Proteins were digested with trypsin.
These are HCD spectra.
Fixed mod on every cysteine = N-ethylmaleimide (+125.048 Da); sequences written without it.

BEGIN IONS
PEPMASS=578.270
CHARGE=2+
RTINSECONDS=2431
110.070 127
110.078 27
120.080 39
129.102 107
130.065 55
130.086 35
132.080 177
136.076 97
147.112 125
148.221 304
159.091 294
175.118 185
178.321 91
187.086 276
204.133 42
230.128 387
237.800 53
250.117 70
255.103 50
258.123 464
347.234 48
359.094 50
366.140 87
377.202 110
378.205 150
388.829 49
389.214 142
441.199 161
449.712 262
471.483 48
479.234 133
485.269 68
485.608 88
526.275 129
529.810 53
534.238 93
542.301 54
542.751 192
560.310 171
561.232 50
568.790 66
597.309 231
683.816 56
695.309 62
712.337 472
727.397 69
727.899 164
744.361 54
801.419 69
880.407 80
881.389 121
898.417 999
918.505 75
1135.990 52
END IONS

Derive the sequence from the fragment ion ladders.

For the precursor at m/z 578.270 in charge state 2+, the neutral mass is 1154.525 Da.

y series, C-terminal end first, starting from the mass of water plus a proton (19.018):
y1 147.112: +128.094 = K
y2 204.133: +57.021 = G
y4 389.214: +185.081 = a gap consistent with A + N, or G + Q
y5 526.275: +137.061 = H
y6 597.309: +71.034 = A
y7 712.337: +115.028 = D
y8 898.417: +186.080 = W
Subtract the last y ion from the whole peptide (MH+): 257.12 = a gap consistent with A + W, or E + Q

Putting the steps together: [257.12]WDAH[185.081]GK. This is not a full sequence.

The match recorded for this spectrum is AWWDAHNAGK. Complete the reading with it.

Gap 257.12 -> AW (257.116)
Gap 185.081 -> NA (185.080)
Peptide mass: 1154.526 Da (calculated).

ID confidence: 99%
Explained peaks: 147.112 y1 | 204.133 y2 | 389.214 y4 | 526.275 y5 | 597.309 y6 | 712.337 y7 | 898.417 y8 | 449.712 y8^2 | 542.751 y9^2 | 258.123 b2 | 129.102 y1-18 | 130.086 y1-17 | 695.309 y7-17 | 880.407 y8-18 | 881.389 y8-17 | 441.199 y8-17^2 | 534.238 y9-17^2 | 230.128 a2 | 110.070 imm. H | 159.091 imm. W